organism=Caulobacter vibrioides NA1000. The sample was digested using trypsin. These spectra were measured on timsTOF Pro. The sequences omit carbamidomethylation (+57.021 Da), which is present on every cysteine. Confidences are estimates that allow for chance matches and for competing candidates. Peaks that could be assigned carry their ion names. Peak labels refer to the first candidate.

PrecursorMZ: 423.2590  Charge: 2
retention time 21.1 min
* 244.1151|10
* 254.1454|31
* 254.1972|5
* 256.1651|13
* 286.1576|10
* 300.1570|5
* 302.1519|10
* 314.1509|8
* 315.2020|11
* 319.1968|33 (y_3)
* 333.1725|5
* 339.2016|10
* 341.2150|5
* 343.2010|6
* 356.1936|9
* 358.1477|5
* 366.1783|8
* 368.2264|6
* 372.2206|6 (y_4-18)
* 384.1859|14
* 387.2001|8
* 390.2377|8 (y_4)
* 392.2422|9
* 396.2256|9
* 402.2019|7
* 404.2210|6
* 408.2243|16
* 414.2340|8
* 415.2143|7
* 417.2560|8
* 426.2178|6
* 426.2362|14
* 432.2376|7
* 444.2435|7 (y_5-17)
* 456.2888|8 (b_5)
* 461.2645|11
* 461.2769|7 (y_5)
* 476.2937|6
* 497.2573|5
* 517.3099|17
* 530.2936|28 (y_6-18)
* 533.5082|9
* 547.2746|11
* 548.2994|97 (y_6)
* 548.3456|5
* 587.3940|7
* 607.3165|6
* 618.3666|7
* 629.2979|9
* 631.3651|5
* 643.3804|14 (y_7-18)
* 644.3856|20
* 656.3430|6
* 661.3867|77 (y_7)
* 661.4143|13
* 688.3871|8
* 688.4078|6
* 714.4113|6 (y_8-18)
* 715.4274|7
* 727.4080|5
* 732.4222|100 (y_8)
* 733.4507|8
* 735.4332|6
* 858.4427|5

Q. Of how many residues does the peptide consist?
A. The peptide has 9 residues.

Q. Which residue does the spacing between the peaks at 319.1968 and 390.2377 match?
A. Measured gap 71.0409 versus residue mass 71.0371: a match to alanine (A).

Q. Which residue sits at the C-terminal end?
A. That is lysine (K).

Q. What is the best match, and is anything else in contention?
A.
  LALSAATAK: almost certain, 99%